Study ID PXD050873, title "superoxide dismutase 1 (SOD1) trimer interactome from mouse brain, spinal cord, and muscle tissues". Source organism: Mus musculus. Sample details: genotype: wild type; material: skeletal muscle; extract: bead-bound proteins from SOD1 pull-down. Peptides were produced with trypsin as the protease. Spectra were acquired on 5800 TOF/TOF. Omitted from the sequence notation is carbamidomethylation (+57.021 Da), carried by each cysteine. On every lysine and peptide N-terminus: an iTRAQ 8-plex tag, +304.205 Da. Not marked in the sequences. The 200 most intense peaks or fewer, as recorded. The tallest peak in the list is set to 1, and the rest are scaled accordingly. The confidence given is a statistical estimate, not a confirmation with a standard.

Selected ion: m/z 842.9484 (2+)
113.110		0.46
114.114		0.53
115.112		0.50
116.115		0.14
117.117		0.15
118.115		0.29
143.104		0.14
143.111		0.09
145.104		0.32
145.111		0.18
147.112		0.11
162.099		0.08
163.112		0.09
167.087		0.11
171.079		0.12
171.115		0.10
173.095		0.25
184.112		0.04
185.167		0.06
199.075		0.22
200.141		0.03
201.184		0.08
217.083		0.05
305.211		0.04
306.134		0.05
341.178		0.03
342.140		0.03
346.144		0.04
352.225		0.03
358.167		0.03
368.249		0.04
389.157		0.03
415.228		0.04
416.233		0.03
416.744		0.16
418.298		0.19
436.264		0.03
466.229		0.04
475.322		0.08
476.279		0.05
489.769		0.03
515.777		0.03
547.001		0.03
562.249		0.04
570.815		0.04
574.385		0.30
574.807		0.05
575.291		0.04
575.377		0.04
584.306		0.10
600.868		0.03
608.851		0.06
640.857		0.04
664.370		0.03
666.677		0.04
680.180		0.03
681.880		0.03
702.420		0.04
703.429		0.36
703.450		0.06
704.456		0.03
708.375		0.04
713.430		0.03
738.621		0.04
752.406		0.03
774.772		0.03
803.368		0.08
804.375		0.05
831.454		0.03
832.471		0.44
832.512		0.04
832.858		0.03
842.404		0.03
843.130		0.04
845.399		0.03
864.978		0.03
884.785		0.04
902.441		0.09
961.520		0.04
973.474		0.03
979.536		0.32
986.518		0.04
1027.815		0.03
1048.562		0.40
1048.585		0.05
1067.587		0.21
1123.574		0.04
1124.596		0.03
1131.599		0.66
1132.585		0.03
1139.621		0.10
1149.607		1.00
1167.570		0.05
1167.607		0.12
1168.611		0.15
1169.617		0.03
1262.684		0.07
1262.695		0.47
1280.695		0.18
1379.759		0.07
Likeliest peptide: IGVEEFSTLVAES
Posterior probability: 99%
Other candidates: nothing close
Modifications: only the fixed ones
Calculated monoisotopic mass: 1683.8874 Da
Precursor mass error: -3.0 ppm
Share of listed intensity explained: 55%
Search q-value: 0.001
Species: Mus musculus
Annotation: {"1149.607": "b8-H2O", "114.114": "reporter", "115.112": "reporter", "1262.695": "b9-H2O", "113.110": "reporter", "832.471": "b5", "1048.562": "b7-H2O", "703.429": "b4", "979.536": "b6", "574.385": "b3", "118.115": "reporter", "418.298": "b1", "1280.695": "b9", "117.117": "reporter", "1168.611": "b8 M+1", "116.115": "reporter", "1167.607": "b8", "1139.621": "a8", "475.322": "b2", "1379.759": "b10", "306.134": "y3", "217.083": "y2-H2O", "961.520": "b6-H2O", "305.211": "cleaved tag", "1169.617": "b8 M+2"}